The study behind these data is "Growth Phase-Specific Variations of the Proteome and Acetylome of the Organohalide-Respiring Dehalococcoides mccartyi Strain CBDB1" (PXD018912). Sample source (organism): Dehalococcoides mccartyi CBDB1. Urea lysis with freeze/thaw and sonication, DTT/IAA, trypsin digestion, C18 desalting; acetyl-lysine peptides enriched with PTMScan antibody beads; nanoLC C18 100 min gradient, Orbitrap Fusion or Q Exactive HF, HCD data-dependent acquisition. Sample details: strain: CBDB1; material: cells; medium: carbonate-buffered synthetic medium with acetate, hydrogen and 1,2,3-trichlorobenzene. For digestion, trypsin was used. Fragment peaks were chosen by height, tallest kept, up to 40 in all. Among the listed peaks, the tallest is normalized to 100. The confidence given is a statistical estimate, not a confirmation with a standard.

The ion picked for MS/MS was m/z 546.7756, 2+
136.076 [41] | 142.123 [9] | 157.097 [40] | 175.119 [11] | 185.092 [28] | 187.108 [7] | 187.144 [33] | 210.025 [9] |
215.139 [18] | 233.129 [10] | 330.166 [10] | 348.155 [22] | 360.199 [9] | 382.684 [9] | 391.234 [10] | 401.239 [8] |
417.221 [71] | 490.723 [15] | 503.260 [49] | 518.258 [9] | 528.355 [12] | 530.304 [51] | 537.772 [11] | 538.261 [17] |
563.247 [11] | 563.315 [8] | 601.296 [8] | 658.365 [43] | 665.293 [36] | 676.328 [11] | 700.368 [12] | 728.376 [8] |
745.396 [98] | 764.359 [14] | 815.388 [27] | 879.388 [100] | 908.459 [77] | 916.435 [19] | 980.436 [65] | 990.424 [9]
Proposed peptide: SPYSQIGANR 99%
Mods: none | Chemical formula: C46H73N15O16 | Theoretical neutral mass: 1091.5360 Da | Bonds covered: 8 of 9 | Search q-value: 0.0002
Peak annotations:
745.40  y7
908.46  y8
417.22  y4
530.30  y5
503.26  y9^2
658.37  y6
136.08  Imm-Y
157.10  a2
185.09  b2
348.16  b3
538.26  parent-17^2
175.12  y1
563.25  b5
537.77  parent-18^2
676.33  b6
360.20  y3
728.38  y7-17
Further peaks fit a co-eluting peptide: ITDVM(ox)DVER [z=2] - b2 215.14, b3 330.17, y4 518.26, y5 665.29, y6 764.36, y7 879.39, y8 980.44